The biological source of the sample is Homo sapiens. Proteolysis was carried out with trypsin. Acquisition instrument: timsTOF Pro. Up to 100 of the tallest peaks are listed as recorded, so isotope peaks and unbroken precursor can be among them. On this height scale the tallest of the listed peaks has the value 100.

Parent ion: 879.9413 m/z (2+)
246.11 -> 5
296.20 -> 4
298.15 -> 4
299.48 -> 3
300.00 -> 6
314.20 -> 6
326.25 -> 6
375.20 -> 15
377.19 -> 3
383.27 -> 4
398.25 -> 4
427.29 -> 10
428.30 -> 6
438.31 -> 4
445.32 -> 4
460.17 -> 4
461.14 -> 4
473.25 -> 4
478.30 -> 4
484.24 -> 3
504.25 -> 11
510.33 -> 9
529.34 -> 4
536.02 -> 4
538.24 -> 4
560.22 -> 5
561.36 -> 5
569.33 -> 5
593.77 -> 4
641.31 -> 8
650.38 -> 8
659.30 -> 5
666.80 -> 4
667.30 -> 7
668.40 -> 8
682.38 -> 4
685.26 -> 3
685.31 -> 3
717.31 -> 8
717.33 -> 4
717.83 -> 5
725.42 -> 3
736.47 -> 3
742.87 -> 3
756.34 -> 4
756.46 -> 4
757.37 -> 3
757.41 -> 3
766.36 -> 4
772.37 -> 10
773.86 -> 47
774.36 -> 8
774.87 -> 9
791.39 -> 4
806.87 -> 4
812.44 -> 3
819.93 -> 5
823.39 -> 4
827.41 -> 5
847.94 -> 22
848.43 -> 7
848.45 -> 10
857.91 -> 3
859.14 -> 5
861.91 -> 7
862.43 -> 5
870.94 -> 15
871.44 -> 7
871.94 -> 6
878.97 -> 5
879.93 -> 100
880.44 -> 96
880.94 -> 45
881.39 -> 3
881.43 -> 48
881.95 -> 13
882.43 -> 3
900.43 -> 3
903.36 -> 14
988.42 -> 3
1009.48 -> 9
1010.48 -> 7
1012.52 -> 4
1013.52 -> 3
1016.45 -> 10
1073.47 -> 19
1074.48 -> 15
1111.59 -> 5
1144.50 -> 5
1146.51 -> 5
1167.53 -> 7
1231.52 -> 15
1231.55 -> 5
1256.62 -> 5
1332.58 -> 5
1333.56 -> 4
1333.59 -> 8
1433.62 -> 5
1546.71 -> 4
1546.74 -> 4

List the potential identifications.
IVLTTSAGIM(+15.99)DHEEAR - almost certain, 99%

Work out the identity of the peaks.
mz,ion
375.20,y3
504.25,y4
641.31,y5
756.34,y6
903.36,y7
1016.45,y8
1073.47,y9
1144.50,y10
1231.52,y11
1332.58,y12
666.80,y12²⁺
1433.62,y13
717.31,y13²⁺
1546.71,y14
773.86,y14²⁺
823.39,y15²⁺
427.29,b4
757.37,b14²⁺
1167.53,y11-CH4SO
791.39,y15-CH4SO²⁺
510.33,b5-H2O
668.40,b7-H2O
725.42,b8-H2O
847.94,precursor-CH4SO²⁺
870.94,precursor-H2O²⁺
879.93,precursor²⁺
296.20,int. VLT-H2O
314.20,int. VLT
428.30,b4 iso1
774.36,y14²⁺ iso1
774.87,y14²⁺ iso2
848.43,precursor-CH4SO²⁺ iso1
848.45,precursor-CH4SO²⁺ iso1
871.44,precursor-H2O²⁺ iso1
871.94,precursor-H2O²⁺ iso2
880.44,precursor²⁺ iso1
880.94,precursor²⁺ iso2
881.43,precursor²⁺ iso3
1074.48,y9 iso1
1333.59,y12 iso1